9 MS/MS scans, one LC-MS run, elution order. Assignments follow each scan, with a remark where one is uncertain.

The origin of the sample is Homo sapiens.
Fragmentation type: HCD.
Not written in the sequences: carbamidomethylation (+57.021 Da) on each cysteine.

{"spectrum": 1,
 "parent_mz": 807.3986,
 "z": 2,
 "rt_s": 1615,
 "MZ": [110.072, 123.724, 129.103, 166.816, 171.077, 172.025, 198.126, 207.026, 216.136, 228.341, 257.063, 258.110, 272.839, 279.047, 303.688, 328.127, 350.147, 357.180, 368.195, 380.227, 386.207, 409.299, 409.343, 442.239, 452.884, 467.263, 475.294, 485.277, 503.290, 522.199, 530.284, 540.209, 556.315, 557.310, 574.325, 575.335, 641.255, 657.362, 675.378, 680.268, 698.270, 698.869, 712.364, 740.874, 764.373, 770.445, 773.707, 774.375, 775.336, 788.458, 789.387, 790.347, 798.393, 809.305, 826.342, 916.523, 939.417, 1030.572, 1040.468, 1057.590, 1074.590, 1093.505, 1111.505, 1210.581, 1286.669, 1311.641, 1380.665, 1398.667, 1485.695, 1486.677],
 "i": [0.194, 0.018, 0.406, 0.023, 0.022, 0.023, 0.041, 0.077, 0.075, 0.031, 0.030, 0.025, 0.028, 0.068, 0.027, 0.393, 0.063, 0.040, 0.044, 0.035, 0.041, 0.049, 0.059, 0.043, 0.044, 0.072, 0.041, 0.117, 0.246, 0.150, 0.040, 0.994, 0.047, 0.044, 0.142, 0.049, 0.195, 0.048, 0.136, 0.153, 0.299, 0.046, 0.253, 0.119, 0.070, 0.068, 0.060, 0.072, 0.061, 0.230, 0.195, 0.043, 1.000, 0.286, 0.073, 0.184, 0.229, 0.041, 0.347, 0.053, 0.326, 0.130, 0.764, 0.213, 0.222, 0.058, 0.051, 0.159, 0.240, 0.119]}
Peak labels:
798.393 → parent-H2O++
540.209 → y5
1111.505 → y11
328.127 → y3
1040.468 → y10
1074.590 → b11
698.270 → y7
809.305 → y8-NH3
712.364 → b14++
503.290 → b5
1485.695 → y15
788.458 → b8
939.417 → y9
1286.669 → b13
1210.581 → y12
641.255 → y6
110.072 → imm. H
916.523 → b9
1398.667 → y14
680.268 → y7-H2O
522.199 → y5-H2O
574.325 → b6
675.378 → b7
1093.505 → y11-H2O
740.874 → b15++
485.277 → b5-H2O
216.136 → b2
826.342 → y8
770.445 → b8-H2O
350.147 → int. PDH
1311.641 → y13
1380.665 → y14-H2O
657.362 → b7-H2O
556.315 → b6-H2O
198.126 → b2-H2O
475.294 → a5
386.207 → b4-H2O
Sequence: KSSTVATLQGTPDHGD
ID confidence: near certain
Runners-up: none found
Monoisotopic mass: 1612.7693 Da
Stretches of unproven order: P12-D13

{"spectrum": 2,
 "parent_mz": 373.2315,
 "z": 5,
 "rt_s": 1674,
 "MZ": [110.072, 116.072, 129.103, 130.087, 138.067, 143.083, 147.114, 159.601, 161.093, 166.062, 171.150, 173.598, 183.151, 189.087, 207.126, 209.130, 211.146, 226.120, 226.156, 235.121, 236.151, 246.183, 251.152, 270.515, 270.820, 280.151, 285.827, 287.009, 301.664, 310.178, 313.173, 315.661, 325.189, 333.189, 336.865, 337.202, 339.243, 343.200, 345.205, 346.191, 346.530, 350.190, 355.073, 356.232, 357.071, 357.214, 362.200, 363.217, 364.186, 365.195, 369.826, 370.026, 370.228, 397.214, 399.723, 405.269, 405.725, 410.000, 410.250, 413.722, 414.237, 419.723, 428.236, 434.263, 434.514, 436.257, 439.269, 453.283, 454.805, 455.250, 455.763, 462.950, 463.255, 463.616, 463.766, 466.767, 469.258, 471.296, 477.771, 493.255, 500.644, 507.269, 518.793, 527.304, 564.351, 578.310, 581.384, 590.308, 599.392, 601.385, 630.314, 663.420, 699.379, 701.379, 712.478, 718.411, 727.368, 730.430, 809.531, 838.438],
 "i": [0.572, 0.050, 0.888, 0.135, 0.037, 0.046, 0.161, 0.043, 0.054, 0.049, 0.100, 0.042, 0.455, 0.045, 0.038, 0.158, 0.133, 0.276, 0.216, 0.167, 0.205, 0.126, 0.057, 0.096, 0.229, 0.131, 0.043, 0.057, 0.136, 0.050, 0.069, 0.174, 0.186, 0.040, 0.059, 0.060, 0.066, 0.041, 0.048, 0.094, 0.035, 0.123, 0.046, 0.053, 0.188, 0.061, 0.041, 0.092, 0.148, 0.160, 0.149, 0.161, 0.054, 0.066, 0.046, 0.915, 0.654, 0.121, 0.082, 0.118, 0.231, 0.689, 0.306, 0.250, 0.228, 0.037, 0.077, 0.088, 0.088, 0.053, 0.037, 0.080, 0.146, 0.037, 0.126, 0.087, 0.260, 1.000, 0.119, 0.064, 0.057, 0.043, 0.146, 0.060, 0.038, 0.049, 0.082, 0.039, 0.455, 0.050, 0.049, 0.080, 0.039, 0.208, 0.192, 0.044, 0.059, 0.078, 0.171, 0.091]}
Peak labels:
471.296 → y4
405.269 → y7++
129.103 → y1-H2O
419.723 → b8-NH3++
110.072 → imm. H
599.392 → y5
183.151 → int. PI-CO
428.236 → b8++
226.120 → int. PQ
469.258 → b9-NH3++
226.156 → b2
701.379 → b7-NH3
236.151 → y4++
712.478 → y6
325.189 → int. PQV
809.531 → y7
235.121 → int. PH
370.026 → parent-NH3^5 isotope
147.114 → y1
209.130 → b2-NH3
369.826 → parent-NH3^5
518.793 → b10-NH3++
130.087 → y1-NH3
211.146 → int. PI
246.183 → y2
477.771 → b9++
270.515 → y7+++
346.191 → b3-NH3
363.217 → b3
838.438 → b8-NH3
453.283 → y4-H2O
454.805 → y8++
663.420 → int. PIKPQV
462.950 → y13+++
439.269 → y12+++
339.243 → int. PIK
357.214 → y3-NH3
527.304 → b10++
500.644 → y14+++
251.152 → int. HL
370.228 → parent-NH3^5 2nd isotope
356.232 → y3-H2O
601.385 → y11++
345.205 → b3-H2O
718.411 → b7
285.827 → b8+++
173.598 → b3-NH3++
590.308 → int. PHLANG
207.126 → int. PH-CO
564.351 → y10-NH3++
Sequence: KPHLANGHVVPIKPQVK
ID confidence: near certain
Runners-up: none found
Monoisotopic mass: 1861.1050 Da
Stretches of unproven order: K1-P2, P14-Q15

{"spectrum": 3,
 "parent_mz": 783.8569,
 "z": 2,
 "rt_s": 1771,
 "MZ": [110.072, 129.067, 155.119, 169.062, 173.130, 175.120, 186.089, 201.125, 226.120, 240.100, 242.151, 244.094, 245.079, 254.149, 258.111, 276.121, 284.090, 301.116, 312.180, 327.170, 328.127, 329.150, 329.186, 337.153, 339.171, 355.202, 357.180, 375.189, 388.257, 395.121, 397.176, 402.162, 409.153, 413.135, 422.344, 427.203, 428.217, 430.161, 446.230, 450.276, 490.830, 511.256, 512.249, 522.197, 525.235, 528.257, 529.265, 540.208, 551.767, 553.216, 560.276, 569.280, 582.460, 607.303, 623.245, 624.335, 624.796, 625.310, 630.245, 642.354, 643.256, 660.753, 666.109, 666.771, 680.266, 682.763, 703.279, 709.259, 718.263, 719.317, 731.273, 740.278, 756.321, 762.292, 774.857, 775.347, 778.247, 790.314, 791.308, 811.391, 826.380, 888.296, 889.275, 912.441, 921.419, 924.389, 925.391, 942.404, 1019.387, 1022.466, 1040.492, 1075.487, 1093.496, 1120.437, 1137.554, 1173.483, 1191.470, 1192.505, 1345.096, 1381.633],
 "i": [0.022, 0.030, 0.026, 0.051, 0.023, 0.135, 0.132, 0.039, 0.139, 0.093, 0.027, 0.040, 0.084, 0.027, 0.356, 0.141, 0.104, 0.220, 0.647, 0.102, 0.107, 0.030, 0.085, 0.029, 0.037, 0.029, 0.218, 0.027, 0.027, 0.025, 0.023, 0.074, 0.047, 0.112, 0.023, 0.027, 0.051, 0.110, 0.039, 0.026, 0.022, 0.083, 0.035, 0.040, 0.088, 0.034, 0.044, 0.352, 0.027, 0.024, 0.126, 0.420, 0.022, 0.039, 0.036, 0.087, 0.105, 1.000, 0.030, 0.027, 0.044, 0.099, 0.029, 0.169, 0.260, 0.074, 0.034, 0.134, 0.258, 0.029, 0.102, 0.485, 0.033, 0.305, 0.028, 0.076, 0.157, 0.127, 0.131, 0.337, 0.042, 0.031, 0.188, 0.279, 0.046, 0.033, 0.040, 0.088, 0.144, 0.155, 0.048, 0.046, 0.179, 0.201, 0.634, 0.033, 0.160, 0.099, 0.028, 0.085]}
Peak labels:
625.310 → y5
312.180 → y2
1137.554 → y9
569.280 → y9++
811.391 → y6
912.441 → y7
301.116 → b3
226.120 → int. PQ
175.120 → y1
186.089 → b2
560.276 → y9-H2O++
413.135 → b4-NH3
430.161 → b4
624.796 → y10-H2O++
284.090 → b3-NH3
327.170 → int. PQT
942.404 → b8
1381.633 → y11
245.079 → int. DE
775.347 → parent-NH3++
402.162 → a4
169.062 → b2-NH3
1040.492 → y8
244.094 → int. QD
607.303 → y5-H2O
528.257 → y4
924.389 → b8-H2O
756.321 → b7
774.857 → parent-H2O++
110.072 → imm. H
Sequence: GQDEPQTWPTDHR
ID confidence: near certain
Runners-up: none found
Monoisotopic mass: 1565.6859 Da
Stretches of unproven order: G1-Q2, T10-D11

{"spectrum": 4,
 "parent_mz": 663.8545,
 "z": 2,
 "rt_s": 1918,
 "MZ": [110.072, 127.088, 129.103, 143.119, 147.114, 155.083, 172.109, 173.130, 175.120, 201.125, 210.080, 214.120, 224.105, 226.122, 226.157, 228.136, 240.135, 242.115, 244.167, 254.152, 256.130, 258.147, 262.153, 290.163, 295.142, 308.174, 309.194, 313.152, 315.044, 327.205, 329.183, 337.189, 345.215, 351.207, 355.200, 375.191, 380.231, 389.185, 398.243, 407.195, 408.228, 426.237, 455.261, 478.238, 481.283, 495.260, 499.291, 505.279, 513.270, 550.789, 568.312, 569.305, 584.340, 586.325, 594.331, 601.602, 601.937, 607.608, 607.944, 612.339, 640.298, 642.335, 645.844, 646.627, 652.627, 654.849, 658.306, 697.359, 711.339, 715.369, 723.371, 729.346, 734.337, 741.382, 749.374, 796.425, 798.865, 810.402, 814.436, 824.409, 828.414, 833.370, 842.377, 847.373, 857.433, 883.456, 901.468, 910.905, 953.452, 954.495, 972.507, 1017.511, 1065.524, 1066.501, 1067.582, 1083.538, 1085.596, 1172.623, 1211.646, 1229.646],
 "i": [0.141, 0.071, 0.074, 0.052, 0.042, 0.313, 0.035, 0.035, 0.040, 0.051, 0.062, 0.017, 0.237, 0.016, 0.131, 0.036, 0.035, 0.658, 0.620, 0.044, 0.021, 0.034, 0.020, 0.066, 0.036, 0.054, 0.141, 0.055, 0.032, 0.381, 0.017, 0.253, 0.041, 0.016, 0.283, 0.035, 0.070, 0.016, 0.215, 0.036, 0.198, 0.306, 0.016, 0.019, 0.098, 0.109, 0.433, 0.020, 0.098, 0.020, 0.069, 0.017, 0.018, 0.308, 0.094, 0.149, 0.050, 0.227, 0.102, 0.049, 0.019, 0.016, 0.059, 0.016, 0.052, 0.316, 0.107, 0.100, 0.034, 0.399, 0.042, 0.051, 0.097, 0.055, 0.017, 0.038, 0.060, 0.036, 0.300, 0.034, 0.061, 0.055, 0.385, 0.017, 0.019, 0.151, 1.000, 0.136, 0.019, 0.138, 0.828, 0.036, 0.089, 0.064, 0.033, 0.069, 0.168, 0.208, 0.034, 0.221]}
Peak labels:
901.468 → y9
972.507 → y10
242.115 → b3
244.167 → y2
499.291 → y5
715.369 → y7
327.205 → y3-H2O
654.849 → parent-H2O++
155.083 → b2
586.325 → y6
426.237 → b5
814.436 → y8
355.200 → b4
337.189 → b4-H2O
224.105 → b3-H2O
1229.646 → y13
398.243 → a5
1172.623 → y12
408.228 → b5-H2O
1085.596 → y11
883.456 → y9-H2O
954.495 → y10-H2O
226.157 → y2-H2O
495.260 → b6-H2O
697.359 → y7-H2O
481.283 → y5-H2O
513.270 → b6
594.331 → b7-H2O
1065.524 → b12-H2O
129.103 → y1-H2O
127.088 → a2
1083.538 → b12
568.312 → y6-H2O
828.414 → b9
741.382 → b8
201.125 → int. SL
612.339 → b7
147.114 → y1
723.371 → b8-H2O
345.215 → y3
796.425 → y8-H2O
810.402 → b9-H2O
173.130 → int. SL-CO
240.135 → int. GSL-H2O
1211.646 → y13-H2O
258.147 → int. GSL
1067.582 → y11-H2O
256.130 → int. PGT
329.183 → int. GSLA
214.120 → a3
Sequence: PGSLASVESPGTPK
ID confidence: near certain
Runners-up: none found
Monoisotopic mass: 1325.6827 Da
Stretches of unproven order: P10-G11

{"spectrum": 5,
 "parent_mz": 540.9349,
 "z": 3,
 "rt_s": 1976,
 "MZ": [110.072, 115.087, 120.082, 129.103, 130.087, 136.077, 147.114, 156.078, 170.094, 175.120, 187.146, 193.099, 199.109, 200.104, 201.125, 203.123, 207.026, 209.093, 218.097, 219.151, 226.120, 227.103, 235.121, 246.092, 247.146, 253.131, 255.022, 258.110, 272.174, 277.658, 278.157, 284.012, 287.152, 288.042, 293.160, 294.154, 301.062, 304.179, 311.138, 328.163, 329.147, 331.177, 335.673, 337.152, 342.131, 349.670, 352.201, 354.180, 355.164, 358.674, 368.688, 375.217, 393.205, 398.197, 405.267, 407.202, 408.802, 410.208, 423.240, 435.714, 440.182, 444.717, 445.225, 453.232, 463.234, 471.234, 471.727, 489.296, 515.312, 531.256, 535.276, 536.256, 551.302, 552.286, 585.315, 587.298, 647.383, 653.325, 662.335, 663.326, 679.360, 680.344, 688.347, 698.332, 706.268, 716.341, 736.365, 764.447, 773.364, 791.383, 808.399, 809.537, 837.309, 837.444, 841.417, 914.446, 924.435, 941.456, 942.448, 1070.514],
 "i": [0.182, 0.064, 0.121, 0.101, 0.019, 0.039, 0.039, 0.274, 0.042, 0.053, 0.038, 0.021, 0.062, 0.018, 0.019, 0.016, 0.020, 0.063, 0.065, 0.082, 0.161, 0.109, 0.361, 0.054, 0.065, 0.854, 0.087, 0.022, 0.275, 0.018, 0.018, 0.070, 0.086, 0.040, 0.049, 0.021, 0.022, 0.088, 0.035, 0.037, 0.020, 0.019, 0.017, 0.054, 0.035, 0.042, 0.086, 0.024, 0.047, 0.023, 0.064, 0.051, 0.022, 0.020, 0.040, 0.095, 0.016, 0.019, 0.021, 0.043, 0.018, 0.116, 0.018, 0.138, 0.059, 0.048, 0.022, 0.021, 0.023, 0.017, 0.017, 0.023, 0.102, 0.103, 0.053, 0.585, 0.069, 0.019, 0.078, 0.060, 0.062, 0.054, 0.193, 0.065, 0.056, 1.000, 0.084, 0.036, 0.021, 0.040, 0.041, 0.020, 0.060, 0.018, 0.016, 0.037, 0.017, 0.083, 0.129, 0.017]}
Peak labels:
716.341 → b6
253.131 → y2
587.298 → b5
235.121 → y2-H2O
156.078 → y1
688.347 → a6
110.072 → imm. H
226.120 → int. PQ
453.232 → y8++
120.082 → imm. F
444.717 → y8-NH3++
227.103 → int. EP
552.286 → y5
407.202 → b7++
304.179 → b2
352.201 → y3
287.152 → b2-NH3
941.456 → b8
698.332 → b6-H2O
209.093 → int. EP-H2O
199.109 → int. EP-CO
463.234 → y4-H2O
680.344 → y6
337.152 → int. EPQ-H2O
375.217 → b3
471.234 → b8++
355.164 → int. EPQ
349.670 → b6-H2O++
808.399 → y7
328.163 → int. QQA
342.131 → int. PDE
354.180 → int. PQQ
358.674 → b6++
294.154 → b5++
329.147 → int. QAQ(+0.98)
398.197 → b7-H2O++
200.104 → int. QA
924.435 → b8-NH3
Sequence: FRAPDEPQQAQ(+0.98)VPH
ID confidence: toss-up
Runners-up: FRAPDEPQQ(+0.98)AQVPH [toss-up]; FRAPDEPQ(+0.98)QAQVPH [long shot]

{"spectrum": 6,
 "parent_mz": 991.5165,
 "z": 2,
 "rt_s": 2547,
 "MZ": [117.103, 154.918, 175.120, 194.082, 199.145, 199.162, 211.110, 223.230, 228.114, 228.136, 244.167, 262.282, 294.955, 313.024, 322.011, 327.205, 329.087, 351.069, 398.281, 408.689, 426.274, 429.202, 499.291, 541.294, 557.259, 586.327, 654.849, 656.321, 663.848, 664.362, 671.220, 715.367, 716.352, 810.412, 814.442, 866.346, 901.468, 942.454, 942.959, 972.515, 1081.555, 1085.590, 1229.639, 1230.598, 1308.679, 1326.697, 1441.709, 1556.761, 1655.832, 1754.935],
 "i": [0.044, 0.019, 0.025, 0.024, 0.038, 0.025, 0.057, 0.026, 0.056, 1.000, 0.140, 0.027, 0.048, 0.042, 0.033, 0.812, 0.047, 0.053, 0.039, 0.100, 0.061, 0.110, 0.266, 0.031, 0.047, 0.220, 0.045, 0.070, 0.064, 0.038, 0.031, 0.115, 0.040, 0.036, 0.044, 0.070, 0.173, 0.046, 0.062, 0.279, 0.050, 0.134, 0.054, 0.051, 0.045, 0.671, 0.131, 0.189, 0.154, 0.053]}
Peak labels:
228.136 → b2
327.205 → b3
1326.697 → y14
972.515 → y10
499.291 → y5
586.327 → y6
1556.761 → y16
901.468 → y9
1655.832 → y17
244.167 → y2
1085.590 → y11
1441.709 → y15
715.367 → y7
429.202 → int. VVDD
656.321 → b6
663.848 → y14++
426.274 → b4
211.110 → b2-NH3
1229.639 → y13
1081.555 → b11
654.849 → y14-H2O++
1308.679 → y14-H2O
814.442 → y8
398.281 → a4
199.145 → int. VV
810.412 → b8
541.294 → b5
Sequence: VQVVDDPGSLASVESPGTPK
ID confidence: near certain
Runners-up: none found
Monoisotopic mass: 1981.0004 Da
Stretches of unproven order: V1-Q2, P16-T18, P19-K20

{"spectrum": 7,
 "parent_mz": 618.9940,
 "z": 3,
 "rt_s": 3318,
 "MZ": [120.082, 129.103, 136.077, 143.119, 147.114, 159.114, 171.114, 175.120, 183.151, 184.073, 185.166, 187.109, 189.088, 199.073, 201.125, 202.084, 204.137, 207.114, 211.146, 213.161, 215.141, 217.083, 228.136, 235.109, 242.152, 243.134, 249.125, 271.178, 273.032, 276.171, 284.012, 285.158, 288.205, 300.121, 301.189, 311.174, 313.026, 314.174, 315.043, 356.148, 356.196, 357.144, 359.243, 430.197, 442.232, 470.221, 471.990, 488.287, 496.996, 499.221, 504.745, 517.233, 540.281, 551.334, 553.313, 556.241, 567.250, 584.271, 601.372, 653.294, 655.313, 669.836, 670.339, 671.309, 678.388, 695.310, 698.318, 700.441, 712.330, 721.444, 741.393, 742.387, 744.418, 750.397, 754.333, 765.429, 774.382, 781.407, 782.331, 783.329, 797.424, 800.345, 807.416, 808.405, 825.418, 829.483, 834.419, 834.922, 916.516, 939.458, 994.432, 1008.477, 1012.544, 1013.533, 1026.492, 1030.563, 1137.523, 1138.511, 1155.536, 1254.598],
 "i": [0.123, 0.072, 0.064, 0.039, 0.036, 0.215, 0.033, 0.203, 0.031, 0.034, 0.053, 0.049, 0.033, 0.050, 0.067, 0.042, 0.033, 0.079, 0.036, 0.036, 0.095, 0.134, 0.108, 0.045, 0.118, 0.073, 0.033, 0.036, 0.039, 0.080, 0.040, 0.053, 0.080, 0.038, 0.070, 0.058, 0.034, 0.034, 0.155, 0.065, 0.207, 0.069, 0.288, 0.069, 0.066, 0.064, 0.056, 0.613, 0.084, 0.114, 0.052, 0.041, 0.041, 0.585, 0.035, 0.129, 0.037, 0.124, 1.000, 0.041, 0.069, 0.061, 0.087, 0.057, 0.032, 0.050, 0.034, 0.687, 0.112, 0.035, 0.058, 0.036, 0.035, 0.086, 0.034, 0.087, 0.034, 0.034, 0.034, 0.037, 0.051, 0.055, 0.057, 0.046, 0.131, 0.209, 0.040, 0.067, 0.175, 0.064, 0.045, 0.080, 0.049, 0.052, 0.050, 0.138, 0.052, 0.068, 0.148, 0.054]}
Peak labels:
601.372 → y5
700.441 → y6
488.287 → y4
359.243 → y3
829.483 → y7
356.196 → b4
175.120 → y1
916.516 → y8
1155.536 → b12
1030.563 → y9
217.083 → int. SE
825.418 → b9
584.271 → int. PSDGIN
242.152 → b3
712.330 → b8
228.136 → int. IN
215.141 → int. LE-CO
750.397 → y14++
1008.477 → b11-H2O
288.205 → y2
243.134 → int. LE
301.189 → y5++
655.313 → b7
357.144 → int. PSDG
430.197 → int. NSEV
1138.511 → b12-NH3
939.458 → b10
741.393 → y14-H2O++
807.416 → y15++
1254.598 → b13
185.166 → int. VL-CO
285.158 → int. GIN
1013.533 → y9-NH3
1137.523 → b12-H2O
797.424 → a9
695.310 → b8-NH3
1026.492 → b11
199.073 → int. SE-H2O
1012.544 → y9-H2O
202.084 → int. NS
540.281 → b6
143.119 → int. GI-CO
300.121 → int. PSD
213.161 → int. VL
271.178 → y2-NH3
314.174 → int. LEA
184.073 → int. NS-H2O
189.088 → int. SE-CO
171.114 → int. GI
Sequence: AGINPSDGINSEVLEAIR
ID confidence: near certain
Runners-up: none found
Monoisotopic mass: 1853.9483 Da
Stretches of unproven order: A1-I3, P5-S6

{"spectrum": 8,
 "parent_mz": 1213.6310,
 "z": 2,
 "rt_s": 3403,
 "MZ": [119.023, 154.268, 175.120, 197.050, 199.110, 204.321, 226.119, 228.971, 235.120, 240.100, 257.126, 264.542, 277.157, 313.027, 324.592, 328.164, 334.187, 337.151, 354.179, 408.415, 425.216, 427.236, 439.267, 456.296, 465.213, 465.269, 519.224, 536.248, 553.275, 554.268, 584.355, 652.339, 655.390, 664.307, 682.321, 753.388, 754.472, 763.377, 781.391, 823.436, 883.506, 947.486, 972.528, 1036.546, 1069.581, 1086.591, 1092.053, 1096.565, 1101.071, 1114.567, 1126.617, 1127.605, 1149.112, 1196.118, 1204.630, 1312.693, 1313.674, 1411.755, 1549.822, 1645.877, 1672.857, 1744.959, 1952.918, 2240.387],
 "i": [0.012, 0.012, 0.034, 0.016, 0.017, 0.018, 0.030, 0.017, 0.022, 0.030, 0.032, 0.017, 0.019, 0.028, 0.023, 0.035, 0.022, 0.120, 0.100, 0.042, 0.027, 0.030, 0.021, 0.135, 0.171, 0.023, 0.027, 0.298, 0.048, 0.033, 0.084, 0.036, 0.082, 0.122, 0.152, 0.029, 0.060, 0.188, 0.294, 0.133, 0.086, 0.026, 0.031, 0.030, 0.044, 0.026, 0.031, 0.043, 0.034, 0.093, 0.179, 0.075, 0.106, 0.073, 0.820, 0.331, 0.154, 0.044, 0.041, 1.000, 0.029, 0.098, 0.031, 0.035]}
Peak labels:
1645.877 → y15
1204.630 → parent-H2O++
1312.693 → y12
536.248 → b5-H2O
781.391 → b7
763.377 → b7-H2O
1126.617 → y11
465.213 → b4-H2O
682.321 → b6
456.296 → y4
823.436 → y15++
664.307 → b6-H2O
337.151 → b3-H2O
1149.112 → y21++
354.179 → int. PQQ
1744.959 → y16
1114.567 → b10
883.506 → y9
584.355 → y6
655.390 → y7
754.472 → y8
553.275 → int. PQQAQ
1411.755 → y13
1069.581 → y10
1096.565 → b10-H2O
328.164 → int. QQA
175.120 → y1
554.268 → b5
257.126 → int. QQ
972.528 → y18++
1092.053 → y20-NH3++
427.236 → int. QAQV
226.119 → int. PQ
1036.546 → y19++
425.216 → int. PQQA
334.187 → int. VPH
235.120 → int. PH
439.267 → y4-NH3
199.110 → a2
Sequence: EPQQAQVPHVWGWEVAGAPALR
ID confidence: near certain
Runners-up: none found
Monoisotopic mass: 2425.2291 Da
Stretches of unproven order: P2-Q3, P8-H9, G17-A18, P19-L21

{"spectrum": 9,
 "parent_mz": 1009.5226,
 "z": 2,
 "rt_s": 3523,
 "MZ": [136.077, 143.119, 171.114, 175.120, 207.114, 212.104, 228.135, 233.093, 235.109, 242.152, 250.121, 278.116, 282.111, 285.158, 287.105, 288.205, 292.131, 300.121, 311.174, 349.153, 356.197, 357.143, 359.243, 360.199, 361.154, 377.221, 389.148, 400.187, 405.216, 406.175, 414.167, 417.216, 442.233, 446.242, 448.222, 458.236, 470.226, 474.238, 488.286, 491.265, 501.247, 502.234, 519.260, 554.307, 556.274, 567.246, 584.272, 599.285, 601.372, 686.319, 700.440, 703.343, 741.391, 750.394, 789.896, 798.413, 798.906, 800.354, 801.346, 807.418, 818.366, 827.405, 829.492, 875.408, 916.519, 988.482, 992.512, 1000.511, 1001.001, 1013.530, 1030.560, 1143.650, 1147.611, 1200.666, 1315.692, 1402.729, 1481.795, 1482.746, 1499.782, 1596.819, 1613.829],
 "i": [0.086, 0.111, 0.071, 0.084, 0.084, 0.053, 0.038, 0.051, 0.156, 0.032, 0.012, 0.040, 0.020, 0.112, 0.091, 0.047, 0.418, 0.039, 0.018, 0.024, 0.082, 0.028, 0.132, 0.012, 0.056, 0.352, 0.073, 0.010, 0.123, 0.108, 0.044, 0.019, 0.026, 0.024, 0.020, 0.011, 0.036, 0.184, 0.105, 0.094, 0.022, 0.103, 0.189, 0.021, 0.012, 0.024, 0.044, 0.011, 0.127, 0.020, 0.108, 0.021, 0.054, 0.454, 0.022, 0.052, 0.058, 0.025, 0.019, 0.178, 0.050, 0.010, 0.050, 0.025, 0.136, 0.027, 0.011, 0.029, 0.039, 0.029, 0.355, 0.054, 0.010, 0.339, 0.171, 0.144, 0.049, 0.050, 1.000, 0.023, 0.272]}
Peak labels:
1499.782 → y14
750.394 → y14++
292.131 → b3
1030.560 → y9
377.221 → a4
1200.666 → y11
1613.829 → y15
519.260 → b5
807.418 → y15++
1315.692 → y12
235.109 → b2
1402.729 → y13
916.519 → y8
359.243 → y3
601.372 → y5
405.216 → b4
285.158 → int. GIN
143.119 → int. GI-CO
700.440 → y6
488.286 → y4
502.234 → b5-NH3
491.265 → a5
136.077 → imm. Y
175.120 → y1
207.114 → a2
356.197 → int. AGIN
171.114 → int. GI
798.906 → y15-NH3++
741.391 → y14-H2O++
1143.650 → y10
212.104 → int. NP
798.413 → y15-H2O++
1482.746 → y14-NH3
829.492 → y7
288.205 → y2
584.272 → int. PSDGIN
414.167 → int. NPSD
1001.001 → parent-NH3++
300.121 → int. PSD
228.135 → int. IN
470.226 → int. PSDGI
242.152 → int. AGI
1013.530 → y9-NH3
1000.511 → parent-H2O++
357.143 → int. PSDG
988.482 → b10
501.247 → b5-H2O
703.343 → b7
686.319 → b7-NH3
282.111 → int. PSD-H2O
801.346 → b8-NH3
599.285 → b6-NH3
400.187 → int. DGIN
Sequence: YAGINPSDGINSEVLEAIR
ID confidence: near certain
Runners-up: none found
Monoisotopic mass: 2017.0116 Da
Stretches of unproven order: Y1-A2